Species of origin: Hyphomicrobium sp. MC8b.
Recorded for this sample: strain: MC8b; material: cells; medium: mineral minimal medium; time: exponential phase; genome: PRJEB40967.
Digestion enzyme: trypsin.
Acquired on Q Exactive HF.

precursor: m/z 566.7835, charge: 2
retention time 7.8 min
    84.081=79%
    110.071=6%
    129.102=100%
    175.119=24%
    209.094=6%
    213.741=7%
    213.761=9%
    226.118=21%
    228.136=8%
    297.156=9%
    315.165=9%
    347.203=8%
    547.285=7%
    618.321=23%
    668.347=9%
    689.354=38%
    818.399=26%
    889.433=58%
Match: DKAEAAAETAR
Confidence: near certain, 99%
Not ruled out: none
Modified residues: none; Theoretical neutral mass: 1131.5520 Da; Mass error: +0.4 ppm; Intensity explained: 67%; Cleavages seen: 7 of 10; From protein: Tyrosine--tRNA ligase (tyrS, N0B8X8); Order not shown by the fragments: D1-K2, A7-E8, T9-A10
Assigned peaks:
- y1, 175.119
- y3, 347.203
- y5, 547.285
- y6, 618.321
- y7, 689.354
- y8, 818.399
- y9, 889.433
- b3, 315.165
- b2-H2O, 226.118
- b3-H2O, 297.156
- immonium K-NH3, 84.081